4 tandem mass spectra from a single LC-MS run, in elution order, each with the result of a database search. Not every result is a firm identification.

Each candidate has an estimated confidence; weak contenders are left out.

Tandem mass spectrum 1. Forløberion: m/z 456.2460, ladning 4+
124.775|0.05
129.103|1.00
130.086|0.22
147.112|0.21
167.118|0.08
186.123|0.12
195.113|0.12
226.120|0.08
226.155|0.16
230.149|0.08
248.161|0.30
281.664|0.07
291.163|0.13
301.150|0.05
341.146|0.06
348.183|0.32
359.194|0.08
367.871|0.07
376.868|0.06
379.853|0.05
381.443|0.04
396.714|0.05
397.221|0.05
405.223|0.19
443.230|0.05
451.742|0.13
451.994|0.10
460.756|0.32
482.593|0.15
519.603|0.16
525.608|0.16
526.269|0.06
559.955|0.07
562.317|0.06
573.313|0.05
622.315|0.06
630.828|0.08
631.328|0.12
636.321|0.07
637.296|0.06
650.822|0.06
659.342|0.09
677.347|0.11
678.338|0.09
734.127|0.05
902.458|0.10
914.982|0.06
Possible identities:
* [+42.0106]-RRPENPKPQDGKETK (0.75)
Peaks accounted for:
124.775|0.05 (unknown)
129.103|1.00 (y1-18)
130.086|0.22 (y1-17)
147.112|0.21 (y1)
167.118|0.08 (unknown)
186.123|0.12 (internal-GK)
195.113|0.12 (unknown)
226.120|0.08 (internal-PQ)
226.155|0.16 (internal-PK)
230.149|0.08 (y2-18)
248.161|0.30 (y2)
281.664|0.07 (y5^2)
291.163|0.13 (b4^2)
301.150|0.05 (internal-DGK)
341.146|0.06 (internal-PEN)
348.183|0.32 (b5^2)
359.194|0.08 (y3-18)
367.871|0.07 (unknown)
376.868|0.06 (unknown)
379.853|0.05 (unknown)
381.443|0.04 (unknown)
396.714|0.05 (b6^2)
397.221|0.05 (unknown)
405.223|0.19 (unknown)
443.230|0.05 (unknown)
451.742|0.13 (precursor-18^4)
451.994|0.10 (precursor-17^4)
460.756|0.32 (b7^2)
482.593|0.15 (b12^3)
519.603|0.16 (unknown)
525.608|0.16 (b13^3)
526.269|0.06 (unknown)
559.955|0.07 (unknown)
562.317|0.06 (y5)
573.313|0.05 (b9^2)
622.315|0.06 (b10-17^2)
630.828|0.08 (b10^2)
631.328|0.12 (unknown)
636.321|0.07 (unknown)
637.296|0.06 (unknown)
650.822|0.06 (b11-17^2)
659.342|0.09 (b11^2)
677.347|0.11 (y6)
678.338|0.09 (b5-17)
734.127|0.05 (unknown)
902.458|0.10 (y8)
914.982|0.06 (unknown)

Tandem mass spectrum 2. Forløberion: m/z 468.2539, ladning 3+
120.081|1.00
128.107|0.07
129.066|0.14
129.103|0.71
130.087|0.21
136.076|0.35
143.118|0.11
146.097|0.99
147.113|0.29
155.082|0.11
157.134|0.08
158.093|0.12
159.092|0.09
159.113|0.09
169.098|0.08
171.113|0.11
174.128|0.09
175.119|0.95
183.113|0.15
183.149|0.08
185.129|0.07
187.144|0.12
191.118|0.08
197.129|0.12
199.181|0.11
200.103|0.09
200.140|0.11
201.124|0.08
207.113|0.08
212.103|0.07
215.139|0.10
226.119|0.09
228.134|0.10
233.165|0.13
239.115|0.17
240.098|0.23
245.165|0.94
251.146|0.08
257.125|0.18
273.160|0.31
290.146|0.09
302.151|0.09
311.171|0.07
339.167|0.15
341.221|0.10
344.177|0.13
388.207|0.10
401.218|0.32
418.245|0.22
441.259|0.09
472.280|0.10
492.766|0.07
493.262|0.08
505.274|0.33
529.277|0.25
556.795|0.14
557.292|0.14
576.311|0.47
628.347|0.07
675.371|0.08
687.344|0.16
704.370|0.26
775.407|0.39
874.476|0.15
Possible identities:
* [+26.0157]-VFQQVAQASKDR (0.90)
PTMs: an acetaldehyde adduct on the N-terminus
Explained intensity: 56%
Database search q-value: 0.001
Species: Homo sapiens
Peaks accounted for:
120.081|1.00 (imm(F))
128.107|0.07 (unknown)
129.066|0.14 (unknown)
129.103|0.71 (unknown)
130.087|0.21 (unknown)
136.076|0.35 (unknown)
143.118|0.11 (internal-VA-28)
146.097|0.99 (unknown)
147.113|0.29 (unknown)
155.082|0.11 (unknown)
157.134|0.08 (unknown)
158.093|0.12 (y1-17)
159.092|0.09 (unknown)
159.113|0.09 (unknown)
169.098|0.08 (unknown)
171.113|0.11 (internal-VA)
174.128|0.09 (unknown)
175.119|0.95 (y1)
183.113|0.15 (unknown)
183.149|0.08 (unknown)
185.129|0.07 (unknown)
187.144|0.12 (unknown)
191.118|0.08 (unknown)
197.129|0.12 (unknown)
199.181|0.11 (unknown)
200.103|0.09 (internal-AQ)
200.140|0.11 (internal-QV-28)
201.124|0.08 (unknown)
207.113|0.08 (unknown)
212.103|0.07 (unknown)
215.139|0.10 (unknown)
226.119|0.09 (unknown)
228.134|0.10 (internal-QV)
233.165|0.13 (unknown)
239.115|0.17 (unknown)
240.098|0.23 (unknown)
245.165|0.94 (a2)
251.146|0.08 (unknown)
257.125|0.18 (internal-QQ)
273.160|0.31 (b2)
290.146|0.09 (y2)
302.151|0.09 (unknown)
311.171|0.07 (unknown)
339.167|0.15 (unknown)
341.221|0.10 (unknown)
344.177|0.13 (y6-17^2)
388.207|0.10 (y7^2)
401.218|0.32 (b3)
418.245|0.22 (y3)
441.259|0.09 (unknown)
472.280|0.10 (unknown)
492.766|0.07 (y9-18^2)
493.262|0.08 (y9-17^2)
505.274|0.33 (y4)
529.277|0.25 (b4)
556.795|0.14 (y10-18^2)
557.292|0.14 (y10-17^2)
576.311|0.47 (y5)
628.347|0.07 (b5)
675.371|0.08 (unknown)
687.344|0.16 (y6-17)
704.370|0.26 (y6)
775.407|0.39 (y7)
874.476|0.15 (y8)

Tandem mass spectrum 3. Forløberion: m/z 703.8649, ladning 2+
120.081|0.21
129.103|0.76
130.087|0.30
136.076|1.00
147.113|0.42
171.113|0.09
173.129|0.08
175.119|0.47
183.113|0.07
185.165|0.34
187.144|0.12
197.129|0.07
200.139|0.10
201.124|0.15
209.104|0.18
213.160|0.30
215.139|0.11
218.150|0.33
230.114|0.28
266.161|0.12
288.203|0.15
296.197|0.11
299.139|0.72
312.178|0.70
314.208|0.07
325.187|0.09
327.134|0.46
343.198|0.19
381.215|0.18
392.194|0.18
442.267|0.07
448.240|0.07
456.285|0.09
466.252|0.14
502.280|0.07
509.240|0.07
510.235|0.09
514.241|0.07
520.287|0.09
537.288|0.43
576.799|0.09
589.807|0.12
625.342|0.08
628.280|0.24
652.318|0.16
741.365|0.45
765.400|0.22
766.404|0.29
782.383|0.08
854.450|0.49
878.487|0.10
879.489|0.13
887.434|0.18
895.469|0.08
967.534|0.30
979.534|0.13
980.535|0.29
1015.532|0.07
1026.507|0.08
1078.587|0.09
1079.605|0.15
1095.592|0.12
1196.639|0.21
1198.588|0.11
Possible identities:
* [+26.0157]-LDHKFDLMYAK (0.75)
Peaks accounted for:
120.081|0.21 (imm(F))
129.103|0.76 (y1-18)
130.087|0.30 (y1-17)
136.076|1.00 (imm(Y))
147.113|0.42 (y1)
171.113|0.09 (unknown)
173.129|0.08 (unknown)
175.119|0.47 (unknown)
183.113|0.07 (unknown)
185.165|0.34 (unknown)
187.144|0.12 (unknown)
197.129|0.07 (unknown)
200.139|0.10 (y2-18)
201.124|0.15 (y2-17)
209.104|0.18 (unknown)
213.160|0.30 (unknown)
215.139|0.11 (unknown)
218.150|0.33 (y2)
230.114|0.28 (unknown)
266.161|0.12 (unknown)
288.203|0.15 (unknown)
296.197|0.11 (unknown)
299.139|0.72 (unknown)
312.178|0.70 (unknown)
314.208|0.07 (unknown)
325.187|0.09 (unknown)
327.134|0.46 (unknown)
343.198|0.19 (unknown)
381.215|0.18 (y3)
392.194|0.18 (b3)
442.267|0.07 (unknown)
448.240|0.07 (b7^2)
456.285|0.09 (unknown)
466.252|0.14 (unknown)
502.280|0.07 (b4-18)
509.240|0.07 (unknown)
510.235|0.09 (unknown)
514.241|0.07 (unknown)
520.287|0.09 (b4)
537.288|0.43 (unknown)
576.799|0.09 (y9^2)
589.807|0.12 (unknown)
625.342|0.08 (y5)
628.280|0.24 (unknown)
652.318|0.16 (unknown)
741.365|0.45 (unknown)
765.400|0.22 (unknown)
766.404|0.29 (unknown)
782.383|0.08 (b6)
854.450|0.49 (unknown)
878.487|0.10 (unknown)
879.489|0.13 (unknown)
887.434|0.18 (y7)
895.469|0.08 (b7)
967.534|0.30 (unknown)
979.534|0.13 (unknown)
980.535|0.29 (unknown)
1015.532|0.07 (y8)
1026.507|0.08 (b8)
1078.587|0.09 (unknown)
1079.605|0.15 (unknown)
1095.592|0.12 (unknown)
1196.639|0.21 (unknown)
1198.588|0.11 (unknown)

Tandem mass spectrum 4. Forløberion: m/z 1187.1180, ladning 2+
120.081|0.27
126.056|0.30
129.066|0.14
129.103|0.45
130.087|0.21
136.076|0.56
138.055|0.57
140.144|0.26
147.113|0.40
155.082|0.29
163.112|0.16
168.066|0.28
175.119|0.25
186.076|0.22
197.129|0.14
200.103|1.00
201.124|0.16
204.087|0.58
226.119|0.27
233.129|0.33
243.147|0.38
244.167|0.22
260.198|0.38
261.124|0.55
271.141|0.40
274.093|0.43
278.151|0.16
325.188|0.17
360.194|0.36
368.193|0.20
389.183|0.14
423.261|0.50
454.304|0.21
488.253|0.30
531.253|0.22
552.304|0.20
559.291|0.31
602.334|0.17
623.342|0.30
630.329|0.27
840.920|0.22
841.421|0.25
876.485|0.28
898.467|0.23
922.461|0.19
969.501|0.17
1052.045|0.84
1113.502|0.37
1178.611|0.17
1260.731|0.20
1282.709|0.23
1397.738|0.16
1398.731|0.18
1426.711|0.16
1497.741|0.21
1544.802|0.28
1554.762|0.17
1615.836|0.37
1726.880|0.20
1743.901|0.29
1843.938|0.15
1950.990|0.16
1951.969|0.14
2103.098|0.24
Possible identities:
* AGAAPYVQAFDSLLAGPVAEYLK with a sodium ion in place of a proton (+21.982 Da); the site is not settled (0.90)
Species: Homo sapiens
Peaks accounted for:
120.081|0.27 (imm(F))
126.056|0.30 (unknown)
129.066|0.14 (b2)
129.103|0.45 (y1-18)
130.087|0.21 (y1-17)
136.076|0.56 (imm(Y))
138.055|0.57 (unknown)
140.144|0.26 (unknown)
147.113|0.40 (y1)
155.082|0.29 (internal-GP)
163.112|0.16 (unknown)
168.066|0.28 (unknown)
175.119|0.25 (unknown)
186.076|0.22 (unknown)
197.129|0.14 (internal-PV)
200.103|1.00 (b3)
201.124|0.16 (internal-SL)
204.087|0.58 (unknown)
226.119|0.27 (internal-AGP)
233.129|0.33 (internal-PY-28)
243.147|0.38 (a4)
244.167|0.22 (unknown)
260.198|0.38 (y2)
261.124|0.55 (internal-PY)
271.141|0.40 (b4)
274.093|0.43 (unknown)
278.151|0.16 (unknown)
325.188|0.17 (internal-AGPV)
360.194|0.36 (internal-PYV)
368.193|0.20 (b5)
389.183|0.14 (unknown)
423.261|0.50 (y3)
454.304|0.21 (unknown)
488.253|0.30 (internal-PYVQ)
531.253|0.22 (b6)
552.304|0.20 (y4)
559.291|0.31 (internal-PYVQA)
602.334|0.17 (a7)
623.342|0.30 (y5)
630.329|0.27 (b7)
840.920|0.22 (unknown)
841.421|0.25 (unknown)
876.485|0.28 (y8)
898.467|0.23 (unknown)
922.461|0.19 (unknown)
969.501|0.17 (unknown)
1052.045|0.84 (y19^2)
1113.502|0.37 (b11)
1178.611|0.17 (unknown)
1260.731|0.20 (y12)
1282.709|0.23 (unknown)
1397.738|0.16 (y13)
1398.731|0.18 (y13+i)
1426.711|0.16 (b14)
1497.741|0.21 (b15)
1544.802|0.28 (y14)
1554.762|0.17 (b16)
1615.836|0.37 (y15)
1726.880|0.20 (y16-17)
1743.901|0.29 (y16)
1843.938|0.15 (unknown)
1950.990|0.16 (unknown)
1951.969|0.14 (unknown)
2103.098|0.24 (y19)

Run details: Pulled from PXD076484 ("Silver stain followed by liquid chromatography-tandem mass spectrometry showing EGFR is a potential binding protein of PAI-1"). Source species: Homo sapiens. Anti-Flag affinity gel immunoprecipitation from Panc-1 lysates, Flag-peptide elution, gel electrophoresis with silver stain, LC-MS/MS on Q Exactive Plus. Sample conditions: strain: Panc-1; material: pancreatic ductal adenocarcinoma cells; treatment: pull-down with bait Flag-PAI-1; extract: anti-Flag immunoprecipitate. Proteins were digested with trypsin. The instrument in this experiment was Q Exactive Plus; ions were fragmented by HCD.